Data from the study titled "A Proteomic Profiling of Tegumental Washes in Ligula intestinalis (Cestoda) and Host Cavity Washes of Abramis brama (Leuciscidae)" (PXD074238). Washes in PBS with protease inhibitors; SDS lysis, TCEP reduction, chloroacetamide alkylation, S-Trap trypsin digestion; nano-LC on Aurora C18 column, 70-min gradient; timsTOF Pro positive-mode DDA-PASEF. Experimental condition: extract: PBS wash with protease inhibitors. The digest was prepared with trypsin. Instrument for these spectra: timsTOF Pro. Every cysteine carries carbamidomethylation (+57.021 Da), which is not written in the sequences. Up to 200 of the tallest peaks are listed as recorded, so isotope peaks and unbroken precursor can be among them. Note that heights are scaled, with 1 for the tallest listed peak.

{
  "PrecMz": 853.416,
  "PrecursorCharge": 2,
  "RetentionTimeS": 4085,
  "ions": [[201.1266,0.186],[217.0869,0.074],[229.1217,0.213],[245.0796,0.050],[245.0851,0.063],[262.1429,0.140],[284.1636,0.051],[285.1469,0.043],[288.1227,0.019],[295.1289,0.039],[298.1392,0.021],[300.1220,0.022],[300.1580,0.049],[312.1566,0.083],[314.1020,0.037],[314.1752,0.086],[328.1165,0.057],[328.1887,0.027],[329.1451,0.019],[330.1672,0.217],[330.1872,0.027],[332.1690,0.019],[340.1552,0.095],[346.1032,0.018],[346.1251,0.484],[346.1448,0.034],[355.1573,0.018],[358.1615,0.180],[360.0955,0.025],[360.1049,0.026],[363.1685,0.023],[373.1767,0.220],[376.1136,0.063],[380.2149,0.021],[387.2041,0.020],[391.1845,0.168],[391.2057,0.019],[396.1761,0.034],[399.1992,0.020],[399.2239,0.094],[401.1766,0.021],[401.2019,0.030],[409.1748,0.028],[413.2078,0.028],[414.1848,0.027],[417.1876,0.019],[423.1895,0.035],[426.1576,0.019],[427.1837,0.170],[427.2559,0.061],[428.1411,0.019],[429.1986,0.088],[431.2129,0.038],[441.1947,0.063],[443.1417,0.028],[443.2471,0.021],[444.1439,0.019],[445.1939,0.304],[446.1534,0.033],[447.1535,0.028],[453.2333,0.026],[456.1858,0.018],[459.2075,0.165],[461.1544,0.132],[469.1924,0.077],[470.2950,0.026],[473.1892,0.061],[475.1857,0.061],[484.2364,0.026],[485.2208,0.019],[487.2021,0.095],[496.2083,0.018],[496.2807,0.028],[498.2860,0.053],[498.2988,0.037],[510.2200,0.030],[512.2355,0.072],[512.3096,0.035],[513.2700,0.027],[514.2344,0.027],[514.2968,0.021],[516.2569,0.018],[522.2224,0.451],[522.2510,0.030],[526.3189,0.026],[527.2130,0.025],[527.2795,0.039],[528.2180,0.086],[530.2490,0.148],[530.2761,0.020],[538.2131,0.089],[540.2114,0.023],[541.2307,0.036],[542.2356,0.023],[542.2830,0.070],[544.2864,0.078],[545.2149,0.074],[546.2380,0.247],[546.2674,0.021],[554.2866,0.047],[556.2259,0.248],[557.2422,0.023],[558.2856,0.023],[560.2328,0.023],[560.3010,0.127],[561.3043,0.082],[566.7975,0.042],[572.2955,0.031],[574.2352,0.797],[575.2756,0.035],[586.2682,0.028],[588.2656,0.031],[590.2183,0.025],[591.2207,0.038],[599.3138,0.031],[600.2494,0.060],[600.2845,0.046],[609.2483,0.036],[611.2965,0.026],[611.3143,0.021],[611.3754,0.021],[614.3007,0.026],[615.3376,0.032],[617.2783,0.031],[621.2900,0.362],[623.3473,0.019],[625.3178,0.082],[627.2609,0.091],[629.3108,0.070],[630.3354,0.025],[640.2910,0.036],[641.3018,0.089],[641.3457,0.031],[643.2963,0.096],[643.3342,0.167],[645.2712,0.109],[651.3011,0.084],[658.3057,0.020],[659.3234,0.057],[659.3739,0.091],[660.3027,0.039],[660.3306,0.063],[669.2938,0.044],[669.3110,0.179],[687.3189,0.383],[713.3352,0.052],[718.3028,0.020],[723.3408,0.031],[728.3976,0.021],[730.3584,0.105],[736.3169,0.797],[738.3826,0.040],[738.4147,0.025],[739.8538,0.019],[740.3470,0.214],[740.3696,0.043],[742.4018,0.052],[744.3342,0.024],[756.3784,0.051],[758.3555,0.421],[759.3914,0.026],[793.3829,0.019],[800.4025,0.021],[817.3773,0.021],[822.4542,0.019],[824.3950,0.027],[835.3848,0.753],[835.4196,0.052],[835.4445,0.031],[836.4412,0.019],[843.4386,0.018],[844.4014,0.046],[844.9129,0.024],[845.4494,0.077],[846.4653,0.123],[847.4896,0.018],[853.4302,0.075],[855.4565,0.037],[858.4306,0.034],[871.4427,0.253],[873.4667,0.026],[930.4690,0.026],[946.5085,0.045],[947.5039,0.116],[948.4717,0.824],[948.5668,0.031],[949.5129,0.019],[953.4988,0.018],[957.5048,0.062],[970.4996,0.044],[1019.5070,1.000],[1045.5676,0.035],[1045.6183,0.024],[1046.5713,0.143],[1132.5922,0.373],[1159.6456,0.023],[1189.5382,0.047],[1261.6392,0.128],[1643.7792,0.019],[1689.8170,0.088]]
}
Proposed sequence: DLTDELALVDVMEDK
Reliability: 0.99
Modified residues: none | Molecular formula: C72H120N16O29S | Monoisotopic mass: 1704.8128 Da | Intensity explained: 61% | Bonds covered: 12 of 14 | Precursor neutral mass: 1704.817 Da
Peak labels: 201.13 a2, 229.12 b2, 262.14 y2, 312.16 b3-H2O, 328.12 internal TDE-H2O, 328.19 internal LVD, 330.17 b3, 346.13 internal TDE, 346.14 internal DVM, 358.16 internal DEL, 373.18 y3-H2O, 391.18 y3, 399.22 internal ALVD, 427.18 b4-H2O, 427.26 internal ELAL, 429.20 internal DELA, 445.19 b4, 459.21 internal LTDE, 475.19 internal DVME, 522.22 y4, 546.24 a5, 556.23 b5-H2O, 558.29 y10-NH3 2+, 566.80 y10 2+, 574.24 b5, 621.29 y5, 659.32 a6, 669.31 b6-H2O, 687.32 b6, 718.30 y6-H2O, 730.36 y13-H2O 2+, 736.32 y6, 740.35 b7-H2O, 758.36 b7, 817.38 y7-H2O, 835.38 y7, 844.40 p-H2O 2+, 871.44 b8, 930.47 y8-H2O, 948.47 y8, 970.50 b9, 1019.51 y9, 1132.59 y10, 1261.64 y11